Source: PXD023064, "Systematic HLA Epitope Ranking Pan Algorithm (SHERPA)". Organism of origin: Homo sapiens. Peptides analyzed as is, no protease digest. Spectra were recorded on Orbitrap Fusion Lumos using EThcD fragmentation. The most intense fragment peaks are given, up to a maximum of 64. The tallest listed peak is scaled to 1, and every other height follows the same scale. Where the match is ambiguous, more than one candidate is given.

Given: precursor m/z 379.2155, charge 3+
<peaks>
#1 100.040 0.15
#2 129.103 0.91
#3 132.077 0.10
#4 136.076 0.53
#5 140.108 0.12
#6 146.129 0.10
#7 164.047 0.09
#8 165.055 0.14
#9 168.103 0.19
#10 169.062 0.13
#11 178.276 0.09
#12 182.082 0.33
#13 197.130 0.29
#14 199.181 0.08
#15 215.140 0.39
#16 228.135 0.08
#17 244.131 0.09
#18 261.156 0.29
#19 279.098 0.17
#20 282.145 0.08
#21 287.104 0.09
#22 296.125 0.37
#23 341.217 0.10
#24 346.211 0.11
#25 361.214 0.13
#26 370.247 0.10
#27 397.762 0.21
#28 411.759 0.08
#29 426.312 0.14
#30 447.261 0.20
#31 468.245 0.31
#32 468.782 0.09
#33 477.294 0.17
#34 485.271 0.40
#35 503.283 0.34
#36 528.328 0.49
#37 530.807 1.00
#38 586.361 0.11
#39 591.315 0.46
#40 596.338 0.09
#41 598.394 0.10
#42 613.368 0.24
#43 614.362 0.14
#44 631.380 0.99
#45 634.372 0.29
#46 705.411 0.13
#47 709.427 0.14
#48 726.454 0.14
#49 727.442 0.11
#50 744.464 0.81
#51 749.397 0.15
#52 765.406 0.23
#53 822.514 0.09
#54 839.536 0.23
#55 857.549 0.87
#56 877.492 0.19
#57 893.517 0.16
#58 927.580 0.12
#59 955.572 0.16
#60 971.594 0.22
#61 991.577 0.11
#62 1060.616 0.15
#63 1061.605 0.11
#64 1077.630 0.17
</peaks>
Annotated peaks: 182.082 y1; 296.125 y2; 893.517 y7; 447.261 y7 2+; 634.372 z5; 749.397 z6; 877.492 z7; 727.442 b6; 503.283 c4; 631.380 c5; 744.464 c6; 857.549 c7; 971.594 c8; 279.098 y2-NH3; 468.245 b4-H2O; 596.338 b5-H2O; 709.427 b6-H2O; 822.514 b7-H2O; 411.759 b7-H2O 2+; 468.782 b8-H2O 2+; 215.140 a2; 228.135 int LN; 244.131 int KD; 341.217 int LLN; 136.076 immonium Y
Shortlist:
1. EIKDKLLNY | 99%
Modifications: none | Molecular formula: C52H86N12O16 | Precursor error: -3.3 ppm | Bonds covered: 7 of 8 | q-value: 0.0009 | Protein: NAD-capped RNA hydrolase NUDT12 (NUDT12, Q9BQG2) | Taxon: Homo sapiens | Measured neutral mass: 1134.625 Da | Residues whose order the peaks leave open: E1-I2